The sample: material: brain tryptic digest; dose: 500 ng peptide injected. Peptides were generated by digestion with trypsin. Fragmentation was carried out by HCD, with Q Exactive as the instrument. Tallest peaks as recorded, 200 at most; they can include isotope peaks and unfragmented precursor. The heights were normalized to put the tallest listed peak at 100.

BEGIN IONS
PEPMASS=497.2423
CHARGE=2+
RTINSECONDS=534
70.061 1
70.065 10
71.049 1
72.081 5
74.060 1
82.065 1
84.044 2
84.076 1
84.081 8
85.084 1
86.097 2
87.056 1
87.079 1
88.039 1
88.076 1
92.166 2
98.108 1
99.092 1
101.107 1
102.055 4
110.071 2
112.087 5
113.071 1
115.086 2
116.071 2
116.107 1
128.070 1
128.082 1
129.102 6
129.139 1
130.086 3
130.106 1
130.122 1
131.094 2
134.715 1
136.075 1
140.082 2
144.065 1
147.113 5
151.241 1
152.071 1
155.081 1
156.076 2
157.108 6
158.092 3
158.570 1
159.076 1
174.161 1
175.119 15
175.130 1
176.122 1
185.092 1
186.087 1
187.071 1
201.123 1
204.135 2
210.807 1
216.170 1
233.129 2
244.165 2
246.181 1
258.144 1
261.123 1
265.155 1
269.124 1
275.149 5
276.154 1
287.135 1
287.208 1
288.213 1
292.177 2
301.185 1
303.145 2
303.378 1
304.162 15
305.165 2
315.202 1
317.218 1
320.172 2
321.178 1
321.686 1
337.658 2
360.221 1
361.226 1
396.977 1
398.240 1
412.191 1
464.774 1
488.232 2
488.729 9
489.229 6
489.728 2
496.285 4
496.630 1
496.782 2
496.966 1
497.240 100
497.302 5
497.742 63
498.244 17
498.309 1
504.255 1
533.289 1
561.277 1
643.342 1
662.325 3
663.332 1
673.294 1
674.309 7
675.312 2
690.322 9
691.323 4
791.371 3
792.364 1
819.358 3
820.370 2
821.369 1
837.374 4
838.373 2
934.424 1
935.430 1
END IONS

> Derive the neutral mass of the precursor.
By the relation M = (m/z − 1.00728) × 2, M is 992.470 Da.

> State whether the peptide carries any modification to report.
Modifications to report: none.

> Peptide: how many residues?
Residue count: 8.

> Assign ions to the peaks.
Imm-P: 70.065
Imm-E-18: 84.044
Imm-E: 102.055
Imm-R-17: 112.087
Imm-Y: 136.075
y1-18: 157.108
y1-17: 158.092
GE-28 internal: 159.076
y1: 175.119
y1 iso1: 176.122
PS internal: 185.092
GE internal: 187.071
YP-28 internal: 233.129
YP internal: 261.123
y2-17: 287.135
a2: 292.177
b2-17: 303.145
y2: 304.162
y2 iso1: 305.165
b2: 320.172
b2 iso1: 321.178
y6^2: 337.658
prec-18^2: 488.232
prec-17^2: 488.729
prec-17^2 iso1: 489.229
prec-17^2 iso2: 489.728
prec^2: 497.240
prec^2 iso1: 497.742
prec^2 iso2: 498.244
b4: 504.255
b5: 561.277
a6: 662.325
a6 iso1: 663.332
b6-17: 673.294
y6: 674.309
y6 iso1: 675.312
b6: 690.322
b6 iso1: 691.323
a7: 791.371
b7: 819.358
y7: 837.374
y7 iso1: 838.373

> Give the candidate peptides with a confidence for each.
RYPSGEER
Reliability: 0.99

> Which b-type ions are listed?
b2, b4, b5, b6 and b7.

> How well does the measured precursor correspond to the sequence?
The computed m/z is 497.2411; the error is therefore +2.5 ppm.

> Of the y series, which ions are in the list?
y1, y2, y6 and y7.